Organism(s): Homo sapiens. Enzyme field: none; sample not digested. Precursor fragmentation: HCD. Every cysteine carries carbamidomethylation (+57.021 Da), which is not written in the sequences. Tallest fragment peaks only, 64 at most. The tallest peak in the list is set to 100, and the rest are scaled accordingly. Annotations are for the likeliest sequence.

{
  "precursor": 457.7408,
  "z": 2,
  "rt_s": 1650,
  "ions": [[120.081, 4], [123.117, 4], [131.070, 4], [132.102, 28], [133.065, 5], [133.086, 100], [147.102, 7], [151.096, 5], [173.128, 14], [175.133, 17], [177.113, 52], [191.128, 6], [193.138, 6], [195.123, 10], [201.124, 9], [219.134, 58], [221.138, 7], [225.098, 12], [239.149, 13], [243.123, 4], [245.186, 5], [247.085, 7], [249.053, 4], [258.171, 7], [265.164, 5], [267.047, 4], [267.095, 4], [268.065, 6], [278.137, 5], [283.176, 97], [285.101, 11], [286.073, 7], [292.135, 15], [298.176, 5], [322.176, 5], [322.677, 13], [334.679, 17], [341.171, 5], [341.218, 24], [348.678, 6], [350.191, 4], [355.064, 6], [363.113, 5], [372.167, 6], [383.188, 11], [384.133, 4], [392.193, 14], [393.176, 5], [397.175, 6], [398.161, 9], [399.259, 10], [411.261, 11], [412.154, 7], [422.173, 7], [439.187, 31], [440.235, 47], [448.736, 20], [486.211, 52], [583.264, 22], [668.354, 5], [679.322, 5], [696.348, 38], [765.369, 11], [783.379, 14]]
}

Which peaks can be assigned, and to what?
y1: 132.102
y2: 219.134
b2: 225.098
b3: 372.167
b4: 486.211
b5: 583.264
b5^2+: 292.135
b6: 696.348
b6^2+: 348.678
b7: 783.379
b7^2+: 392.193
y2-H2O: 201.124
y4-H2O: 411.261
b6-NH3: 679.322
b7-H2O: 765.369
b7-H2O^2+: 383.188
a6: 668.354
parent-H2O^2+: 448.736
int. PLS: 298.176
immonium F: 120.081

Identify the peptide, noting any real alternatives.
SHFNPLSL
Conf.: 0.99

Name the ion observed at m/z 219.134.
It is y2 at m/z 219.134: the last 2 residues (SL), charge 1+.

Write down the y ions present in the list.
y1 and y2.

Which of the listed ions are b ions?
b2, b3, b4, b5, b6 and b7.

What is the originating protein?
Glia-derived nexin (SERPINE2, P07093), residues 20 to 27.